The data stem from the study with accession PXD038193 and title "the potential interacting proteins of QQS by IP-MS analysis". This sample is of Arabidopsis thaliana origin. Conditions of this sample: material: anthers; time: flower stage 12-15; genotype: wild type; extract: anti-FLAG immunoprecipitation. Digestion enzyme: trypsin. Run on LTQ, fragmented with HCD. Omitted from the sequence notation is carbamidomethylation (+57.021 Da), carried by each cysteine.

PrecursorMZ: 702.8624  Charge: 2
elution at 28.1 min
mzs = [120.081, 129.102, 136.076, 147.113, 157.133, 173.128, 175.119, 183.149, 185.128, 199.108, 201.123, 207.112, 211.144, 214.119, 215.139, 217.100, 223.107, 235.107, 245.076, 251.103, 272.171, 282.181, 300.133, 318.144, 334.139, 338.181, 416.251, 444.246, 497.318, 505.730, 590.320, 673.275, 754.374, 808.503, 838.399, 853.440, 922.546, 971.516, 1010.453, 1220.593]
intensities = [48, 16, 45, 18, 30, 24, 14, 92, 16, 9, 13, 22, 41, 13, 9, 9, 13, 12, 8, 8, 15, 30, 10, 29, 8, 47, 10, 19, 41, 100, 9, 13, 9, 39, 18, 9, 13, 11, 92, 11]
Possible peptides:
#1 AIPIPGSTNTDYR, probability 0.90
Modified residues: none | Formula: C61H97N17O21 | Intensity explained: 39% | Measured neutral mass: 1403.710 Da | Residues the ladder does not order: A1-I2, P5-D11
Matched peaks: [(136.076, "Y immonium"), (157.133, "a2"), (175.119, "y1"), (185.128, "b2"), (282.181, "b3"), (338.181, "y2"), (505.730, "y9++"), (1010.453, "y9"), (1220.593, "y11")]